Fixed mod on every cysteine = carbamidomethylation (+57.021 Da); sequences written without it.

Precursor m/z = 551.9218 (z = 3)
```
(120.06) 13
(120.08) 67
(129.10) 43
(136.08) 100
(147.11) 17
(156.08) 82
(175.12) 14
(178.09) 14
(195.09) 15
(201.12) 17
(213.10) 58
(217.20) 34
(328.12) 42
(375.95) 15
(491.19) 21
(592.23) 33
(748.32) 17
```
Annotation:
Y immonium: 136.08
y1: 156.08
y2-H2O: 195.09
int. VT: 201.12
y2: 213.10
y3: 328.12
y4: 491.19
y5: 592.23
y7: 748.32
Assignment: YSQGNVSAVGVTYDGH (0.90)
Modifications: none
Elemental formula: C71H104N20O26
Theoretical neutral mass: 1652.7431 Da
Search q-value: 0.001
Precursor neutral mass: 1652.744 Da
Termini: one end was not made by the enzyme
Stretches of unproven order: Y1-V9, G10-V11

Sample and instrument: Digestion enzyme: trypsin. The instrument was Q Exactive HF.